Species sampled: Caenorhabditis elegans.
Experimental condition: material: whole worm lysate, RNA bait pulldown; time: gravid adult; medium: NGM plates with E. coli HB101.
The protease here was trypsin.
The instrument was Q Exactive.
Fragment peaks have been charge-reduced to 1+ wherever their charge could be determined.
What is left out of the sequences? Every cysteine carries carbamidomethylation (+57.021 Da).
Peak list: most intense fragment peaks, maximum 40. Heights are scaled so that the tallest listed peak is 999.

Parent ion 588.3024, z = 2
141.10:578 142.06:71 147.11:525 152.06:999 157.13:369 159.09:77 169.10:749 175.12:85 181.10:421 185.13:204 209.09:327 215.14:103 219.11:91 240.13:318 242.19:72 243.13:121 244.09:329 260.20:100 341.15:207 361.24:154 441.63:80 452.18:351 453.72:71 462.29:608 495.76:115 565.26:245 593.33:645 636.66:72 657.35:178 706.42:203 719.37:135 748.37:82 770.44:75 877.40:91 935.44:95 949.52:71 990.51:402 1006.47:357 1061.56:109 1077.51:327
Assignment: EPDQLMTTLK
Chance of being right: 99%
Precursor mass error: -0.1 ppm | Matched intensity: 34% | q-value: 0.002 | Protein: DNA-directed RNA polymerase II subunit RPB2 (rpb-2, Q10578) | Observed mass: 1174.590 Da | Order taken from the database: E1-Q4
Peaks accounted for: 147.11 y1 | 209.09 b2-H2O | 242.19 y2-H2O | 260.20 y2 | 341.15 PDQ internal | 361.24 y3 | 452.18 b4-H2O | 462.29 y4 | 565.26 b5-H2O | 593.33 y5 | 706.42 y6